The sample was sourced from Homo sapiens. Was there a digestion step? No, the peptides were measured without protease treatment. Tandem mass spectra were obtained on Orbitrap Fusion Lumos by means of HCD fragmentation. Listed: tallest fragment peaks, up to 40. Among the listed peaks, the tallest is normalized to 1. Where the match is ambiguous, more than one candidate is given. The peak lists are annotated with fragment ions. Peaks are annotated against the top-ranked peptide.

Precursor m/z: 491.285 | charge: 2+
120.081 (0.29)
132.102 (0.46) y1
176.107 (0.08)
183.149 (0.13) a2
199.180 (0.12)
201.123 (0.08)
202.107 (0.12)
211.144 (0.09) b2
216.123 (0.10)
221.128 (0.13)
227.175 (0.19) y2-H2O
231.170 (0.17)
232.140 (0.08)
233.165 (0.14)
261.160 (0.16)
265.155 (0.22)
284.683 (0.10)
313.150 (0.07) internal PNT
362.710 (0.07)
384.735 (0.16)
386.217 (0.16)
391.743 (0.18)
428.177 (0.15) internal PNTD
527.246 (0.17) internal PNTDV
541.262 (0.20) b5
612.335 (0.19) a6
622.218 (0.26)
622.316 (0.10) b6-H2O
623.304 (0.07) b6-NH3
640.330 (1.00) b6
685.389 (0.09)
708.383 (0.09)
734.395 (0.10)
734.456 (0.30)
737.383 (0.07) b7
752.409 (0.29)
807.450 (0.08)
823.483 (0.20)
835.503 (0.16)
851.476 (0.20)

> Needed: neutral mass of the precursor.
First m/z − 1.00728, then × 2: 980.555 Da.

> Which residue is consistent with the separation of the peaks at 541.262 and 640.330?
The spacing of 99.068 matches valine (V), whose residue mass is 99.068.

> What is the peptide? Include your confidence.
LPNTDVPIL (0.95)

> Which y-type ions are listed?
y1.

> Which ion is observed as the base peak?
For m/z 640.330, the assignment is b6: the first 6 residues (LPNTDV), charge 1+.

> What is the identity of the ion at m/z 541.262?
The signal at m/z 541.262 is annotated b5: the first 5 residues (LPNTD), charge 1+.